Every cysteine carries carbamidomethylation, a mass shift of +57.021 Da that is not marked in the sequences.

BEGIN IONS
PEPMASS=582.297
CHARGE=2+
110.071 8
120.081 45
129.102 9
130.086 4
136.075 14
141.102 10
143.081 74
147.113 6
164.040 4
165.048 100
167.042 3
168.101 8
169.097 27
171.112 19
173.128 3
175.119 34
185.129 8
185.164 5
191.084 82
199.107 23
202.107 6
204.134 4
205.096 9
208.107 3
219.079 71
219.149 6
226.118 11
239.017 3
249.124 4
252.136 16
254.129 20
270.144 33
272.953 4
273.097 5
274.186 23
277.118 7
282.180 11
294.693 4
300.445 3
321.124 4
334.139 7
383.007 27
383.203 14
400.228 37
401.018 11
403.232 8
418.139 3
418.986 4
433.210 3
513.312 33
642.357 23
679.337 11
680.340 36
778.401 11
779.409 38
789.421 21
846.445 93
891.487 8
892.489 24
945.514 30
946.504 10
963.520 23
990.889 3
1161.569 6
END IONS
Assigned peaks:
m/z 175.12: y1 +R
m/z 400.23: y3 +PQ
m/z 513.31: y4 +L
m/z 642.36: y5 +E
m/z 789.42: y6 +F
m/z 846.45: y7 +G
m/z 945.51: y8 +V
m/z 219.08: b2 +SM
m/z 383.20: y3-NH3
m/z 191.08: a2
m/z 334.14: internal GFE
m/z 433.21: internal VGFE
m/z 120.08: immonium F
Leading candidate: SMVGFELPQR - 99%
Modified residues: none | Molecular formula: C51H82N14O15S | Theoretical neutral mass: 1162.5805 Da | Intensity explained: 40% | Source protein: Phosphoglycerate kinase (DASC09_031200, A0AAV5QN90) | Position in protein: 173-182 | Specificity: one end was not made by the enzyme | Order not shown by the fragments: S1-M2, P8-Q9

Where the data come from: In terms of species, the sample is from Saccharomycopsis capsularis. The sample: strain: CBS7262; material: cells; treatment: sporulation conditions; medium: YM agar; time: 24 days at 25°C. The digestion used trypsin. Spectra from Q Exactive. Peaks come from MaxQuant's processed lists, in which most multiply charged fragments are given as 1+.